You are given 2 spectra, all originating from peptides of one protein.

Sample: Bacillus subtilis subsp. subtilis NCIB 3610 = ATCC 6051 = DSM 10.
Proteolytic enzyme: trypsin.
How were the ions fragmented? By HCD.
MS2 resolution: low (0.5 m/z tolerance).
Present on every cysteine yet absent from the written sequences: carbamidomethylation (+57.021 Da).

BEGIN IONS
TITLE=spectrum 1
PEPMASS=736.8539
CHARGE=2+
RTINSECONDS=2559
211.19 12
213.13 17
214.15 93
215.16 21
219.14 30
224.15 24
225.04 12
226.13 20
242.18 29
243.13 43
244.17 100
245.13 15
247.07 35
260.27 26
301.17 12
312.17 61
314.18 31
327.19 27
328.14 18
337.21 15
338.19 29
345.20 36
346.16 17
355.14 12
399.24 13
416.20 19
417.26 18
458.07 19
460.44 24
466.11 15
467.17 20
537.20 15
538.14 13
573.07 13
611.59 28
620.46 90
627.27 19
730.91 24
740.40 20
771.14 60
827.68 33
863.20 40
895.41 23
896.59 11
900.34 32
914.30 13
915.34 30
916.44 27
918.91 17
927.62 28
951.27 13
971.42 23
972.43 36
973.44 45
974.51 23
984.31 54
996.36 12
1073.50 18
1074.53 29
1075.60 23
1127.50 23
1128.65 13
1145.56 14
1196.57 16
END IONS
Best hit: DMVNLCLSLDHR (99%)
Fragment ions:
a2: 219.14
b2: 247.07
y2: 312.17
b5: 573.07
y5: 627.27
y6: 740.40
y7: 900.34
b8-H2O: 915.34
y9: 1127.50
y9 iso1: 1128.65

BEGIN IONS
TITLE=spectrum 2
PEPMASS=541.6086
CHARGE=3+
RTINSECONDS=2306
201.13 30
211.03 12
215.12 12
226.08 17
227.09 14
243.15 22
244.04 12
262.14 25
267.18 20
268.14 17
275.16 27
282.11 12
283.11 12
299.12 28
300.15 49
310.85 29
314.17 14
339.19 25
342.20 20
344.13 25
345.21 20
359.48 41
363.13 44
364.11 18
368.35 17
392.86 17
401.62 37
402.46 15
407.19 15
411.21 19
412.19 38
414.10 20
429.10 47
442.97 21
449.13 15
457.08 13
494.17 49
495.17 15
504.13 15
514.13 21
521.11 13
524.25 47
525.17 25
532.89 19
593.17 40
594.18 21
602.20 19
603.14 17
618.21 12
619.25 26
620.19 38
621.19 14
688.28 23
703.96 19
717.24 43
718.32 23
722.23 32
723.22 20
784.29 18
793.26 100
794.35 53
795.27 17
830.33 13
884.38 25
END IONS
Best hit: VNKYDPIAEVMTDK (99%)
Fragment ions:
y2: 262.14
a3: 314.17
b3: 342.20
y3: 363.13
y4: 494.17
y4 iso1: 495.17
y5: 593.17
b5-H2O: 602.20
b5: 620.19
b5 iso1: 621.19
b6: 717.24
b6 iso1: 718.32
y6: 722.23
y7: 793.26
y7 iso1: 794.35
b7: 830.33

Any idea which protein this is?
Lipoamide acyltransferase component of branched-chain alpha-keto acid dehydrogenase complex (bfmBB, P37942).

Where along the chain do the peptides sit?
VNKYDPIAEVMTDK (31-44), DMVNLCLSLDHR (385-396).

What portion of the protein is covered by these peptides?
6% coverage, from 26 of 424 residues.